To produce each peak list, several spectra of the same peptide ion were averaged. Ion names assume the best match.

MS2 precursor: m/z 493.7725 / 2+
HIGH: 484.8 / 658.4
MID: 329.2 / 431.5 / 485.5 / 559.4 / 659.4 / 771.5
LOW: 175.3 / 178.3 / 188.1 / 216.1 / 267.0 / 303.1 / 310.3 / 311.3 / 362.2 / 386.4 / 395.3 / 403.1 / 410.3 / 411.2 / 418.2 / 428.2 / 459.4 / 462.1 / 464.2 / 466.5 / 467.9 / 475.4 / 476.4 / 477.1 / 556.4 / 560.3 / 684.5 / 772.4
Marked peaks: 303.1 -> y2+ +QR | 431.5 -> y3+ +Q | 559.4 -> y4+ +Q | 658.4 -> y5+ +V | 771.5 -> y6+ +I | 386.4 -> y6++ | 216.1 -> b2+ +NT | 329.2 -> b3+ +I | 428.2 -> b4+ +V | 556.4 -> b5+ +Q | 684.5 -> b6+ +Q | 311.3 -> b3-H2O+ | 410.3 -> b4-H2O+ | 188.1 -> a2+ | 484.8 -> precursor-H2O++ | 560.3 -> y4+ 13C | 659.4 -> y5+ 13C | 772.4 -> y6+ 13C
Top candidate: NTIVQQQR 99%
Formula: C40H71N15O14 | Calculated monoisotopic mass: 985.5305 Da | Order not shown by the fragments: N1-T2, Q7-R8

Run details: The sample material stems from Schizosaccharomyces pombe. Ions fragmented via CID. The fragment scans are low resolution (about ±0.5 m/z).